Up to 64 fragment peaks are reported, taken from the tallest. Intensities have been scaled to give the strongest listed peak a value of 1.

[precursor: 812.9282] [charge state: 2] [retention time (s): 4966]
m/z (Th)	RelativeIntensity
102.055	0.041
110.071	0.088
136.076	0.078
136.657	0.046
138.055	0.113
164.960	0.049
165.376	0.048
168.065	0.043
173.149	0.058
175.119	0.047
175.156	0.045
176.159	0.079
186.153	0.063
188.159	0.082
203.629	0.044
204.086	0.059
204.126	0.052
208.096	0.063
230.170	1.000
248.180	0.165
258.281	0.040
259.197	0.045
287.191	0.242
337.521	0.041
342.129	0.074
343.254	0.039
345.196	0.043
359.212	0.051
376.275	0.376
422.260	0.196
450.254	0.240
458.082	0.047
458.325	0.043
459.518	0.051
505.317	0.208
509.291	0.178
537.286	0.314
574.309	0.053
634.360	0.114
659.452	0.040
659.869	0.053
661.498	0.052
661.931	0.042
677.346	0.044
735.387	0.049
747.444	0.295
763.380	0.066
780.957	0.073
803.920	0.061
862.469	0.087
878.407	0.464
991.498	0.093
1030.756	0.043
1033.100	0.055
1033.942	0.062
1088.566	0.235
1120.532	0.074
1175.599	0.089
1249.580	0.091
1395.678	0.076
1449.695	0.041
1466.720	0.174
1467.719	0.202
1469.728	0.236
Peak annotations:
  376.275 y1+
  505.317 y2+
  634.360 y3+
  747.444 y4+
  862.469 y5+
  1088.566 y7+
  1175.599 y8+
  287.191 b1+
  450.254 b2+
  537.286 b3+
  763.380 b5+
  878.407 b6+
  991.498 b7+
  1120.532 b8+
  1249.580 b9+
  259.197 a1+
  422.260 a2+
  509.291 a3+
  735.387 a5+
  803.920 prec-H2O++
  342.129 int(PED)
  102.055 immonium E
  136.076 immonium Y
  230.170 cleaved tag
Putative peptide: (tmt)-GYSPEDLEEK(tmt)
Probability: 99%
Modified residues: a TMT 6/10/11-plex tag on the N-terminus and a TMT 6/10/11-plex tag on K10; Calculated mass: 1623.8398 Da; Taxon: Mus musculus; Observed mass: 1623.842 Da; Stretches of unproven order: P4-E5

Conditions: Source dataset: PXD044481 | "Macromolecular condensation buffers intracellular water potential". Species of origin: Mus musculus. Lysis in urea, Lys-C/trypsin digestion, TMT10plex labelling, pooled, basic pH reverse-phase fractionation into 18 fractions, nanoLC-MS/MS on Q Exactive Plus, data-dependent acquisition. Recorded for this sample: material: primary lung fibroblasts; tmt channels: control, hypoosmotic, hyperosmotic, low temperature, high temperature (duplicates) mixed in one run. The protease here was trypsin. The experiment used HCD for fragmentation.